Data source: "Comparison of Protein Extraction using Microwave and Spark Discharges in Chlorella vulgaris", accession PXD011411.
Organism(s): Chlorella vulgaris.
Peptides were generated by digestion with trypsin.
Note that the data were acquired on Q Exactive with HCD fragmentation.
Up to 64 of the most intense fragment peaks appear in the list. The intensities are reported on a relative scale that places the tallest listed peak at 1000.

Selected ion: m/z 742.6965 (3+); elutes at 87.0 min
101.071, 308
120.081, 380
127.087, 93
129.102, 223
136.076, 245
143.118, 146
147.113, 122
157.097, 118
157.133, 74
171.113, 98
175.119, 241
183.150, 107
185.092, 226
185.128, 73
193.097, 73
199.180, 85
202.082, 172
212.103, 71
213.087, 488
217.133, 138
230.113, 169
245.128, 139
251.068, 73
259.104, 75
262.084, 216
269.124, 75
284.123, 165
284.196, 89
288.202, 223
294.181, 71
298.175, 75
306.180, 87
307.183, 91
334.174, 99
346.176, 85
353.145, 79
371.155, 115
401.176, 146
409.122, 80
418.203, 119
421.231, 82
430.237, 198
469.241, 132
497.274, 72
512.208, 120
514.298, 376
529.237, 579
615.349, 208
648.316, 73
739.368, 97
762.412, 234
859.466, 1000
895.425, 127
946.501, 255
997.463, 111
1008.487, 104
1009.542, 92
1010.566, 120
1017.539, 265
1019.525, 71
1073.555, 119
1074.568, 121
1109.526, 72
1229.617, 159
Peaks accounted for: 175.119 is y1 +R, 288.202 is y2 +L, 514.298 is y4 +PE, 615.349 is y5 +T, 762.412 is y6 +F, 859.466 is y7 +P, 430.237 is y7++, 946.501 is y8 +S, 1017.539 is y9 +A, 1229.617 is y11 +PD, 230.113 is b2 +(+57.02)-AT, 401.176 is b4 +GN, 529.237 is b5 +Q, 739.368 is b7 +PI, 997.463 is b10 +SGN, 497.274 is y4-NH3, 421.231 is y7-H2O++, 212.103 is b2-H2O, 269.124 is b3-H2O, 512.208 is b5-NH3, 101.071 is a1, 157.097 is int. SP-CO, 185.092 is int. SP, 213.087 is int. PD, 217.133 is int. PF-CO, 245.128 is int. PF, 259.104 is int. SGN, 284.123 is int. PDA, 298.175 is int. PIS, 346.176 is int. PFT, 371.155 is int. PDAS, 469.241 is int. PISGN, 120.081 is immonium F
What it could be: {"(+57.02)-ATGNQPISGNPDASPFTPELR": "75%"}